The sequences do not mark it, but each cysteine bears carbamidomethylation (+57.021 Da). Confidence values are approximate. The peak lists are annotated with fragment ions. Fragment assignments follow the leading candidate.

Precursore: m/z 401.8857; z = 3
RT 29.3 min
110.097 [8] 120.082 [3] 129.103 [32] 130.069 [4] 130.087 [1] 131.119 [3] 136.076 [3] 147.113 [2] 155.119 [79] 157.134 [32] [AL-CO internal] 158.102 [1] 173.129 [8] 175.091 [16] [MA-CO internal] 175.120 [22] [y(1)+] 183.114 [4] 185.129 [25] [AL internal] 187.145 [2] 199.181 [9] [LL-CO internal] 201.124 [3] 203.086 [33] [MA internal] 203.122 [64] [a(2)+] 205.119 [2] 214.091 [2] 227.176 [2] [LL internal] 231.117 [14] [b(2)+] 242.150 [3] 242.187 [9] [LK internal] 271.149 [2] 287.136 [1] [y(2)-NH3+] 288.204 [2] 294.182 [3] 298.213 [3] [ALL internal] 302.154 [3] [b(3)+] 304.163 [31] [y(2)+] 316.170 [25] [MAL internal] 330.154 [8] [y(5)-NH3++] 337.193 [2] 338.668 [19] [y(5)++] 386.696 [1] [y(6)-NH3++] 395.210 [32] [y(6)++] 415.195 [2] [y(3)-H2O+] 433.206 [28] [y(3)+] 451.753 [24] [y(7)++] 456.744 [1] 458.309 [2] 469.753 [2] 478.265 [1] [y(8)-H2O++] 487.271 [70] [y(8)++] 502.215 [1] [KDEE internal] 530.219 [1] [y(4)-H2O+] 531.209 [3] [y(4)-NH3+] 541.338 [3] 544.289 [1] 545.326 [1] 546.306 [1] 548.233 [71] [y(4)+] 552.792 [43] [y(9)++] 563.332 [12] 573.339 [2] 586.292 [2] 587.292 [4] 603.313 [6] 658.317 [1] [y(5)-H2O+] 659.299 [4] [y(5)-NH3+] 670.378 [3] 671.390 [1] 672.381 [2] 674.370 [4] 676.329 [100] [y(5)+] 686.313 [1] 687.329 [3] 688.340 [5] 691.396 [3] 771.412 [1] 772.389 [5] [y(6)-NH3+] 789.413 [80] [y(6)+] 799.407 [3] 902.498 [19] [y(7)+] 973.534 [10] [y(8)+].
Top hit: VMALLKDEER
Assignment confidence: 0.99
Other candidates: none close
PTMs: none
Molecular formula: C51H90N14O17S
Intensity explained: 78%
Bond coverage: 9 of 9
Source protein: Epsin-3 (EPN3, Q9H201)
Taxon: Homo sapiens
Residues the ladder does not order: none

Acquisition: Organism: Homo sapiens. Fragmentation mode: HCD.